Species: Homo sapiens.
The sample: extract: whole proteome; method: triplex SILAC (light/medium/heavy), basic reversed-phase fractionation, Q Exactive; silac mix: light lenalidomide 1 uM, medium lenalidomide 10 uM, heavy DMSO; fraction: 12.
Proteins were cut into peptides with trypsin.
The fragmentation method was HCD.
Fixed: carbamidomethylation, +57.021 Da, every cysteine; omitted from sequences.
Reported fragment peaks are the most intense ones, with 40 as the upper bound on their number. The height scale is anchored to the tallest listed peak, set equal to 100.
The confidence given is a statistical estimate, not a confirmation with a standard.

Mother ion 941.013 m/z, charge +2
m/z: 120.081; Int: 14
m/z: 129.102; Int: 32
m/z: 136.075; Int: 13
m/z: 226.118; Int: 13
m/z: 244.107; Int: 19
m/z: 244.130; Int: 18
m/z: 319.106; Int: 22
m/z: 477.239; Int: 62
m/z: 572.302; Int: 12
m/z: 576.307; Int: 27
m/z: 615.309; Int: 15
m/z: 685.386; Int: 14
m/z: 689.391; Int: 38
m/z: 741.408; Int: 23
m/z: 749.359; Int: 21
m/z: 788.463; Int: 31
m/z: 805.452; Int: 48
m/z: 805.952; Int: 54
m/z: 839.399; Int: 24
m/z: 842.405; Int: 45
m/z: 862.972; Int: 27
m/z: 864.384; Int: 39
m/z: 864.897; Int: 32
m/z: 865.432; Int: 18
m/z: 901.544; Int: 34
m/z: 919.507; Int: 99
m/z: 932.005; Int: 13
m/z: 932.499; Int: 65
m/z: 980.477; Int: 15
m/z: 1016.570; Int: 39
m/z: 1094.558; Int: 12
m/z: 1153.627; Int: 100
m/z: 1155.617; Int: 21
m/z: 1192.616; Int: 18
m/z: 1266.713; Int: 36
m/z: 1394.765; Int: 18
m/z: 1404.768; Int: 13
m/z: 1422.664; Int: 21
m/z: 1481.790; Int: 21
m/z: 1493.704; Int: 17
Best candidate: [+43.0058]-LDKSQIHDIVLVGGSTR
Confidence: very strong, 99%
Modified residues: carbamylation on the N-terminus; Elemental formula: C80H137N25O27; Calculated monoisotopic mass: 1880.0116 Da; Intensity explained: 62%; Cleavages seen: 12 of 16; Source protein: Heat shock cognate 71 kDa protein (HSPA8, P11142); Residues: 326-342; Organism: Homo sapiens; Measured neutral mass: 1880.011 Da; Order not fixed by the main ion series: G13-R17
Peak labels: 1153.627 [y11]; 932.499 [precursor-NH3++]; 477.239 [y5]; 805.952 [y15++ isotope]; 805.452 [y15++]; 1016.570 [y10]; 689.391 [y7]; 1266.713 [y12]; 901.544 [y9]; 129.102 [a1]; 788.463 [y8]; 576.307 [y6]; 862.972 [y16++]; 741.408 [y14++]; 1481.790 [y14]; 1394.765 [y13]; 1192.616 [b10]; 244.130 [a2]; 980.477 [b8]; 615.309 [b5]; 1404.768 [b12]; 932.005 [precursor-H2O++]